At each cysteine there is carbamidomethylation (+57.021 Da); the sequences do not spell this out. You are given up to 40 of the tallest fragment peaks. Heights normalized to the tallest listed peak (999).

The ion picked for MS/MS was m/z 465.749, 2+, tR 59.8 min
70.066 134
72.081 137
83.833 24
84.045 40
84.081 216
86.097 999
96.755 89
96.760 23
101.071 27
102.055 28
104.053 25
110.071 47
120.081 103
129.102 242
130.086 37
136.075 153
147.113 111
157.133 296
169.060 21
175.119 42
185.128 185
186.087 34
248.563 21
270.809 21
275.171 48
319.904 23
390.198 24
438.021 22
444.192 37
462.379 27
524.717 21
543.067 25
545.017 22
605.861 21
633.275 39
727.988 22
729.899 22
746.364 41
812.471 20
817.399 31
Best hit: LALDQDQK
Confidence: almost certain, 99%
Monoisotopic mass: 929.4818 Da; Observed mass: 929.483 Da; Residues whose order the peaks leave open: L3-Q5
Marked peaks: imm. L/I (86.10) | a2+ (157.13) | y1-H2O+ (129.10) | imm. K-NH3 (84.08) | b2+ (185.13) | y1+ (147.11) | y2+ (275.17) | y6+ (746.36) | imm. Q-NH3 (84.05) | y1-NH3+ (130.09) | y7+ (817.40) | imm. Q (101.07) | y3+ (390.20)

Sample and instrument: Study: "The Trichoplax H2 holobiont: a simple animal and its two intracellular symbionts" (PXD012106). The sample was obtained from Trichoplax sp. H2. Sample conditions: material: whole animals. For digestion, trypsin was used. Data were collected with HCD fragmentation on Q Exactive.